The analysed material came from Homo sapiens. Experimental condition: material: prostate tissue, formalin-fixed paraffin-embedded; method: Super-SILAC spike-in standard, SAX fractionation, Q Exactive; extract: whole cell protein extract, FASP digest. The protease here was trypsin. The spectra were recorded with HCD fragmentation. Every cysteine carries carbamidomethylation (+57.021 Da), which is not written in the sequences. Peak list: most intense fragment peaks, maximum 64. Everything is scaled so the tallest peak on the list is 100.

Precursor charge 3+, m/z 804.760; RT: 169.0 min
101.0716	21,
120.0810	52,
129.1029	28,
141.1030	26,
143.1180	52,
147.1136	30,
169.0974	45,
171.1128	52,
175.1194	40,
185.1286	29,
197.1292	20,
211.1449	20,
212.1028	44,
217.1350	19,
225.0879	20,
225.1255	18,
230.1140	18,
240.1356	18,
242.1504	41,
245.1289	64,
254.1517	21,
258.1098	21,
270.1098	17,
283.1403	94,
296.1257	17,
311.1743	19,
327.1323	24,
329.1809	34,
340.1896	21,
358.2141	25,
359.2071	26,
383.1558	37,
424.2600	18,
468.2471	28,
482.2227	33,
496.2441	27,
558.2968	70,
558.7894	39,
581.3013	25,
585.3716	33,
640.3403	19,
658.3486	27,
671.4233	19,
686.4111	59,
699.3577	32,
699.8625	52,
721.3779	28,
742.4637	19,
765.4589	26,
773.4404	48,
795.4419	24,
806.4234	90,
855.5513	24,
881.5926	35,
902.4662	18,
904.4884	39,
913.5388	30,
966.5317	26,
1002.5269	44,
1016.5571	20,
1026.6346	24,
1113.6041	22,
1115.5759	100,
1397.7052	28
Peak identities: 1115.5759 (y10) | 283.1403 (int. PAN) | 558.2968 (y10^2+) | 686.4111 (y6) | 699.8625 (y13^2+ M+1) | 143.1180 (a2) | 171.1128 (b2) | 120.0810 (imm(F)) | 773.4404 (y7) | 242.1504 (b3) | 904.4884 (y8) | 329.1809 (b4) | 699.3577 (y13^2+) | 147.1136 (y1) | 129.1029 (y1-H2O) | 1397.7052 (y13) | 658.3486 (b7) | 358.2141 (int. PFI) | 340.1896 (int. PLE) | 311.1743 (b4-H2O) | 640.3403 (b7-H2O) | 424.2600 (b5-H2O) | 902.4662 (b9)
Suggested sequence: AVASLN(deam)TPFIPANPNMSPLESIK 60% or AVASLNTPFIPANPNMSPLESIK picked at isotope +1 30%
Species: Homo sapiens
Measured neutral mass: 2411.258 Da